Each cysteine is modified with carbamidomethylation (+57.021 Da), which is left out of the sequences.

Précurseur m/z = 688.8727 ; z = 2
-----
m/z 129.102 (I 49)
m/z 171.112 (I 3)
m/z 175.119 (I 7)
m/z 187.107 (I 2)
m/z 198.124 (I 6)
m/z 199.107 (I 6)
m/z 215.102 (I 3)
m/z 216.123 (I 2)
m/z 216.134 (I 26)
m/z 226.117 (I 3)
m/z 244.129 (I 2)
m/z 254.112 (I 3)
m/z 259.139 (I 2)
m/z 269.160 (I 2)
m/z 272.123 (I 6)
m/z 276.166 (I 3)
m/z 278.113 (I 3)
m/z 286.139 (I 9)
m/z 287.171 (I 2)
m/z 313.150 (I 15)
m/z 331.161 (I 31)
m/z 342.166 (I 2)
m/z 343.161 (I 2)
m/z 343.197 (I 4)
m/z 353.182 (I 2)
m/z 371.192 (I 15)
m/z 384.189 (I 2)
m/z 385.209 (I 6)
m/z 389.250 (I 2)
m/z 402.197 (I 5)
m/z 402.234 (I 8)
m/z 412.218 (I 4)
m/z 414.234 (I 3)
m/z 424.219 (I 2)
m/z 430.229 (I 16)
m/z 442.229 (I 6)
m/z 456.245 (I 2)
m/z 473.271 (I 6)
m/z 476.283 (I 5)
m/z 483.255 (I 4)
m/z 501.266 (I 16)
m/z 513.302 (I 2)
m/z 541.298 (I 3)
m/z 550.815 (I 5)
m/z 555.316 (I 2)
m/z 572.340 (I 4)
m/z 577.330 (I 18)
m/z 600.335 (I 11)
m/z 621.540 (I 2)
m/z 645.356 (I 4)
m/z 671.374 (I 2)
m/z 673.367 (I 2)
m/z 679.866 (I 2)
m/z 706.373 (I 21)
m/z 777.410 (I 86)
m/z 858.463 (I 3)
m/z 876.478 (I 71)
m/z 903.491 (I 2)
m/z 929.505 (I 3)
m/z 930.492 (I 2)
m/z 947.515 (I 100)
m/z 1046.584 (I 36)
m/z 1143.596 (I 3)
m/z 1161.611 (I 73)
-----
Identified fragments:
- 171.112: internal-VA
- 175.119: y1
- 187.107: internal-DV-CO
- 198.124: b2-H2O
- 199.107: b2-NH3
- 215.102: internal-DV
- 216.134: b2
- 244.129: internal-KD
- 259.139: y2-NH3
- 276.166: y2
- 286.139: internal-DVA
- 313.150: b3-H2O
- 331.161: b3
- 343.197: internal-KDV
- 371.192: internal-AVAE
- 385.209: internal-DVAV
- 389.250: y3
- 402.234: a4
- 412.218: b4-H2O
- 414.234: internal-KDVA
- 430.229: b4
- 442.229: b9-H2O^2
- 473.271: a5
- 476.283: y4
- 483.255: b5-H2O
- 501.266: b5
- 572.340: a6
- 577.330: y5
- 600.335: b6
- 645.356: y12^2
- 671.374: b7
- 679.866: precursor-H2O^2
- 706.373: y6
- 777.410: y7
- 858.463: y8-H2O
- 876.478: y8
- 929.505: y9-H2O
- 930.492: y9-NH3
- 947.515: y9
- 1046.584: y10
- 1143.596: y11-H2O
- 1161.611: y11
Call: SKDVAVAETSLTR (high, 99%)
Modified residues: none | Precursor mass error: +0.1 ppm | Matched intensity: 86% | Bonds covered: 12 of 12

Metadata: The digest was prepared with trypsin. The spectra were recorded on Orbitrap Fusion.